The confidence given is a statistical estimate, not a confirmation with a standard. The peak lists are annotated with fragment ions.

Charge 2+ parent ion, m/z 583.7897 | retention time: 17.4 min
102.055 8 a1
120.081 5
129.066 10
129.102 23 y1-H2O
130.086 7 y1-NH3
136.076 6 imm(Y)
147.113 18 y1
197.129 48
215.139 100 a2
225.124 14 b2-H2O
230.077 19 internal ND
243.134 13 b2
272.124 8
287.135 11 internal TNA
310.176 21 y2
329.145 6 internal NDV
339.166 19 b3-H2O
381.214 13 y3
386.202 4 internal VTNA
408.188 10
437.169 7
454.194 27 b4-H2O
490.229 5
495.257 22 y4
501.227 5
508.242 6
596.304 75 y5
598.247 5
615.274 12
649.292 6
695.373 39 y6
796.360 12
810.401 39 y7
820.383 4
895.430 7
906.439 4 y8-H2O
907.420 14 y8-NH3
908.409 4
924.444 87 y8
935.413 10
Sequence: EINDVTNAYK (confident, 99%)
Mods: none; Mass error: +2.9 ppm; Cleavages seen: 8 of 9; Species: Cellulophaga lytica; Measured neutral mass: 1165.565 Da

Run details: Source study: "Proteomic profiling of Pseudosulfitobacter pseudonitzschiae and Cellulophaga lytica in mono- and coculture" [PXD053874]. Organisms in this study: Cellulophaga lytica and Pseudosulfitobacter pseudonitzschiae. The proteins were cleaved with trypsin. Acquisition details: instrument Orbitrap Exploris 480, fragmentation HCD.